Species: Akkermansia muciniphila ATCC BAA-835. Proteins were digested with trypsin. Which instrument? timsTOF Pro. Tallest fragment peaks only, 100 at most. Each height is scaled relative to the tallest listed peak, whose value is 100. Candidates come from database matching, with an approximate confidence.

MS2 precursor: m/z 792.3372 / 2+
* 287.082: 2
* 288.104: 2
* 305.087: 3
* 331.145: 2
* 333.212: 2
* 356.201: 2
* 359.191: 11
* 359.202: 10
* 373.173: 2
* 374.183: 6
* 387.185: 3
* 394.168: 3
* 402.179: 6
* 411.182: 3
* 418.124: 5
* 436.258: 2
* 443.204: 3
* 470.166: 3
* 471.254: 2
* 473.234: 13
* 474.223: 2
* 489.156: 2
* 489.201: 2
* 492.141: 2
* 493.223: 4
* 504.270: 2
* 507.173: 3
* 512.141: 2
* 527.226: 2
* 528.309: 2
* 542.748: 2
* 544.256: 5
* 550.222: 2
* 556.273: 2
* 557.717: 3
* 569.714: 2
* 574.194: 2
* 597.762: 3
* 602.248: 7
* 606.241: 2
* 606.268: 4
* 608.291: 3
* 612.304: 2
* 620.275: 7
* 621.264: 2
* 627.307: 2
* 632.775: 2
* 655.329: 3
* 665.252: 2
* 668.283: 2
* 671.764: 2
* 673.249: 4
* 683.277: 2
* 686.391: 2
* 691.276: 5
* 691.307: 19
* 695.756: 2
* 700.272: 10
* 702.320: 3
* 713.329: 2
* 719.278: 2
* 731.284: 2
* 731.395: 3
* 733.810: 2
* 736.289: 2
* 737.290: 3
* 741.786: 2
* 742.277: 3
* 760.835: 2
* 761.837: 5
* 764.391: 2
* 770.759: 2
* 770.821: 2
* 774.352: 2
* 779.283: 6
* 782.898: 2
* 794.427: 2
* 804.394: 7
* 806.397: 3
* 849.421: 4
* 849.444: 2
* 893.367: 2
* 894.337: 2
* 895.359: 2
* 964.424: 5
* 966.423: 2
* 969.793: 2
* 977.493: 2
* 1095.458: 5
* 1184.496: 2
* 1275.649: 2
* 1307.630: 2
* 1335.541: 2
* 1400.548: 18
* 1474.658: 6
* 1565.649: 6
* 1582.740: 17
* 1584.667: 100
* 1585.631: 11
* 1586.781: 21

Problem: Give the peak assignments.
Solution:
| m/z | ion |
|---|---|
| 359.191 | y3+ |
| 473.234 | y4+ |
| 620.275 | y5+ |
| 691.307 | y6+ |
| 804.394 | y7+ |
| 1095.458 | y9+ |
| 671.764 | y11++ |
| 700.272 | y12++ |
| 402.179 | b4+ |
| 893.367 | b8+ |
| 556.273 | y5-CH4SO+ |
| 627.307 | y6-CH4SO+ |
| 1335.541 | y12-CH4SO+ |
| 691.276 | y12-H2O++ |
| 602.248 | b6-H2O+ |
| 374.183 | a4+ |

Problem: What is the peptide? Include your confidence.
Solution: LAGC(cam)SMC(cam)LAM(ox)NPDK
Confidence: secure, 99%